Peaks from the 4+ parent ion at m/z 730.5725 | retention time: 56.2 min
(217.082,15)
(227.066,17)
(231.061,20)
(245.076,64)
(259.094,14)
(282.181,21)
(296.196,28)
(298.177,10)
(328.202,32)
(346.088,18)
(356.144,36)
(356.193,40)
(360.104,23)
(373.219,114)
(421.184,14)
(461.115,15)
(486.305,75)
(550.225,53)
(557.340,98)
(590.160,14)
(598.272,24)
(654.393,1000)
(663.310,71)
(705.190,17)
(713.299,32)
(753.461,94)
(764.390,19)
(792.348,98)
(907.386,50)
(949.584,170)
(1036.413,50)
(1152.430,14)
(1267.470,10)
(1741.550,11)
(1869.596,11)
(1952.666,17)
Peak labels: 217.082 (internal-ED-CO) | 227.066 (internal-ED-H2O) | 231.061 (internal-DD) | 245.076 (internal-ED) | 259.094 (internal-EE) | 282.181 (internal-PAL) | 296.196 (internal-PVV) | 298.177 (internal-TPV) | 346.088 (internal-DDD) | 356.144 (internal-PEE) | 356.193 (y(3)-NH3+) | 360.104 (internal-DED) | 373.219 (y(3)+) | 421.184 (b(4)+) | 461.115 (internal-DDDD) | 486.305 (y(4)+) | 550.225 (b(5)+) | 557.340 (y(5)+) | 598.272 (internal-PEELE) | 654.393 (y(6)+) | 663.310 (b(6)+) | 713.299 (internal-PEELED) | 753.461 (y(7)+) | 792.348 (b(7)+) | 907.386 (b(8)+) | 949.584 (y(9)+) | 1036.413 (b(9)+) | 1952.666 (b(17)-H2O+)
Likeliest peptide: GHPEELEDEDDDDDEETPVVPALPTR
Confidence in the match: good, 90%
Formula: C121H183N31O53
Precursor error: +1.1 ppm
Bond coverage: 12 of 25
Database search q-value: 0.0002
Protein match: Glc8 protein (SMACR_07952, A0A8S8ZSQ0)
Location: 281-306
Species: Sordaria macrospora

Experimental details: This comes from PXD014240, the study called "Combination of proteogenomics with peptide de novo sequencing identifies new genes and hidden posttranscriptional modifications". Taxon: Sordaria macrospora. The sample: strain: R19027 (wild type); genotype: wild type; genome: PRJNA391581; material: mycelium; time: 7 days; medium: BMM liquid medium; method: trypsin digestion, pH 8. Digest: trypsin.